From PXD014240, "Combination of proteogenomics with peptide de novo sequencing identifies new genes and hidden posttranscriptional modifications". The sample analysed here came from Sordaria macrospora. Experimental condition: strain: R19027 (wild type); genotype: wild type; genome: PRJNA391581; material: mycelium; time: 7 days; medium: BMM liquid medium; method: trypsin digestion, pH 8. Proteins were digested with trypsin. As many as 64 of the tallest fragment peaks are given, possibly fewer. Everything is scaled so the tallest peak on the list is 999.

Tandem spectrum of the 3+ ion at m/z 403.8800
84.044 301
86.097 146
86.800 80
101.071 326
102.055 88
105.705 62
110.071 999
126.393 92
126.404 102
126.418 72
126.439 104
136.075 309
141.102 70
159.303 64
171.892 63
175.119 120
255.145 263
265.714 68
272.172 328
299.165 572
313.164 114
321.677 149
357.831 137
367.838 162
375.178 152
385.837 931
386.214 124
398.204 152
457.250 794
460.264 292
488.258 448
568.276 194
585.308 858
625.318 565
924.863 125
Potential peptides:
#1 RW(diox)LHQANPR, fairly confident
Modified residues: dioxidation on W2; Mass error: +1.6 ppm; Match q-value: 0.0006; Residues whose order the peaks leave open: R1-W2
Annotated peaks:
imm(Q-NH3) 84.044
imm(L/I) 86.097
imm(Q) 101.071
imm(H) 110.071
y1+ 175.119
y2-NH3+ 255.145
y2+ 272.172
b4++ 313.164
b2+ 375.178
y3+ 386.214
precursor-NH3+++ 398.204
y4+ 457.250
a3+ 460.264
b3+ 488.258
y5-NH3+ 568.276
y5+ 585.308
b4+ 625.318